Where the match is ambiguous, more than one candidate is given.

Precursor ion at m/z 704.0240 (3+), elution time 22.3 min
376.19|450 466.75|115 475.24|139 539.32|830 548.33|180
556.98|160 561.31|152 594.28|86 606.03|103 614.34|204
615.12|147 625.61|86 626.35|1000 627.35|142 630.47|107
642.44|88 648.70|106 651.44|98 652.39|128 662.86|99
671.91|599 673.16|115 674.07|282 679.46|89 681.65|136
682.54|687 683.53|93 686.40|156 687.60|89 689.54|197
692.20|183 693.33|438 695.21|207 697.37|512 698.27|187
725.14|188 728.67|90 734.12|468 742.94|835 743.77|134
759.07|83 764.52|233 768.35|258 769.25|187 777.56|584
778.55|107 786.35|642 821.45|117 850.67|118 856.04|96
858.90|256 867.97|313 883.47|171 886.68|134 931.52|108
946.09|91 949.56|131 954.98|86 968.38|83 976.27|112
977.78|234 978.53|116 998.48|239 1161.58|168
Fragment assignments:
- 376.19: y1
- 539.32: y2
- 626.35: y3
- 697.37: y4
- 768.35: y5
- 883.47: y6
- 998.48: y7
- 1161.58: y8
- 674.07: y10^2
- 759.07: y12^2
- 594.28: b3
- 693.33: b4
- 821.45: b6
- 949.56: b7
- 475.24: b7^2
- 556.98: b8^2
- 614.34: b9^2
- 671.91: b10^2
- 742.94: b12^2
- 786.35: b13^2
- 867.97: b14^2
- 777.56: b13-18^2
- 858.90: b14-18^2
- 627.35: y3 isotope
- 698.27: y4 isotope
Best match: [+229.1629]-NSYVAGQYDDAASYK[+229.1629]
Estimated probability: 99%
Runners-up: n/a
Mods: a TMT 6/10/11-plex tag on the N-terminus and a TMT 6/10/11-plex tag on K15 | Error: +3.8 ppm | Explained intensity: 60% | Bond coverage: 12 of 14 | Taxon: Mus musculus | Residues whose order the peaks leave open: N1-Y3

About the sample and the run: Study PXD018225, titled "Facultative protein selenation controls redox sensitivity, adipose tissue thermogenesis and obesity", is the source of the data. Species of origin: Mus musculus. Digestion was done with trypsin. MS instrument: LTQ Orbitrap Velos | fragmentation: CID. Fragment tolerance: 0.5 m/z.